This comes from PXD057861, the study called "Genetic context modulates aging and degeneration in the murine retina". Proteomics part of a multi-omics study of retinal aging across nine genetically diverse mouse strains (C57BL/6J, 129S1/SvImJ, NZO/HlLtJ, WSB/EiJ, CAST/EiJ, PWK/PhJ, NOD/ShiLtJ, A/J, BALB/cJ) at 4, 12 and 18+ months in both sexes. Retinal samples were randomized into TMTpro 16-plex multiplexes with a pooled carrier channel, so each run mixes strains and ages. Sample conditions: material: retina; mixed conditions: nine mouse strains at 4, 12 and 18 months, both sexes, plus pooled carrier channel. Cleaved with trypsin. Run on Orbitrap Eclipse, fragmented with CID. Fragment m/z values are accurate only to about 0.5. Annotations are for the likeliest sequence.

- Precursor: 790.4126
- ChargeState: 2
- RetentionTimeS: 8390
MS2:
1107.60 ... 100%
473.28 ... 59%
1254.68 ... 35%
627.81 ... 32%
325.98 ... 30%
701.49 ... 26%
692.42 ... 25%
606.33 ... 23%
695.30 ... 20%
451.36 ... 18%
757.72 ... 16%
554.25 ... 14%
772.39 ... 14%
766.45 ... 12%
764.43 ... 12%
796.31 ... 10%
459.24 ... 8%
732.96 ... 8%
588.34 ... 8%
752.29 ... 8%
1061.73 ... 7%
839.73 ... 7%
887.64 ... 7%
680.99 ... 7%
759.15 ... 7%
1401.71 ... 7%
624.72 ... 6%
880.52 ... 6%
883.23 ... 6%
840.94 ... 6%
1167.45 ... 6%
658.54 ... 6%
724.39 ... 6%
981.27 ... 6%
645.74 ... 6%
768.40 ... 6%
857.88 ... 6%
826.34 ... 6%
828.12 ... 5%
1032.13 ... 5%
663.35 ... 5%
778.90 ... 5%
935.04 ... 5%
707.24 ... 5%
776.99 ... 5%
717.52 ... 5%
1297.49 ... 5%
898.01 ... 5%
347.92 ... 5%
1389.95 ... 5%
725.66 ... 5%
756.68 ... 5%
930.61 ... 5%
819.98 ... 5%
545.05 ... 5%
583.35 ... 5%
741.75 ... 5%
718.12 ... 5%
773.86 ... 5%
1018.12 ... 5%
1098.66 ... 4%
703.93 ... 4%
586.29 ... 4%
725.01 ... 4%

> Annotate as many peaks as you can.
325.98 is y2 | 473.28 is y3 | 554.25 is a2 | 586.29 is y4 | 695.30 is b3 | 768.40 is a4 | 796.31 is b4 | 1107.60 is b7 | 1254.68 is b8 | 1401.71 is b9

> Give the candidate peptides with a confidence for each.
[+304.2071]-YNLTPTIFFC[+57.0215] 0.99